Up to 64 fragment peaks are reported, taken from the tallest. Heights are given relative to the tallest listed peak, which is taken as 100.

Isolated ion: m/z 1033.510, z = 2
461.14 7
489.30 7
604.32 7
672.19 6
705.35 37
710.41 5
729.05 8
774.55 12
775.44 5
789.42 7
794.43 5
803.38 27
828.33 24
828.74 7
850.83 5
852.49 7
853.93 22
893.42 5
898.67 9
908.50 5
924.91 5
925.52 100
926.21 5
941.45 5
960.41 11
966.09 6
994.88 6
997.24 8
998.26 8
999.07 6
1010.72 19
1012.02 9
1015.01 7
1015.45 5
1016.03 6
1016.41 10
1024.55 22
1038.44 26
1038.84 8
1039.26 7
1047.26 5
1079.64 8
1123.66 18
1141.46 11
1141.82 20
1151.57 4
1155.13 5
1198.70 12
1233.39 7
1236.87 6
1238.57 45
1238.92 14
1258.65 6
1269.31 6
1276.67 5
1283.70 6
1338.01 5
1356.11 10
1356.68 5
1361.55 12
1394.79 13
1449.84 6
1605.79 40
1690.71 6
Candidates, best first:
* MVETPNGVSIIGYTDINSR | 99%
PTMs: none; Monoisotopic mass: 2065.0150 Da; Backbone bonds with an ion: 12 of 18; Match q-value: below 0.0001; From protein: NAD(P) transhydrogenase, mitochondrial (AB1Y20_018514, A0AB34JNV4); Residues whose order the peaks leave open: M1-E3, P5-N6, G7-V8, N17-R19
Matched peaks: 489.30 = y4, 604.32 = y5, 705.35 = y6, 925.52 = y8, 1038.44 = y9, 1151.57 = y10, 1238.57 = y11, 1394.79 = y13, 1605.79 = y15, 803.38 = y15++, 853.93 = y16++, 461.14 = b4, 672.19 = b6, 828.33 = b8, 1141.82 = b11, 1198.70 = b12, 1361.55 = b13, 1690.71 = b16, 908.50 = y8-NH3, 1123.66 = b11-H2O, 1024.55 = parent-H2O++

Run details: Biological source: Prymnesium parvum. Recorded for this sample: strain: 12B1; material: lyophilized cell pellet; extract: tryptic peptides (urea/SDS lysate). Enzyme used for proteolysis: trypsin. Spectra were acquired by CID fragmentation; the instrument was Orbitrap Fusion. Fragments were measured at unit resolution, so match them within 0.5 m/z.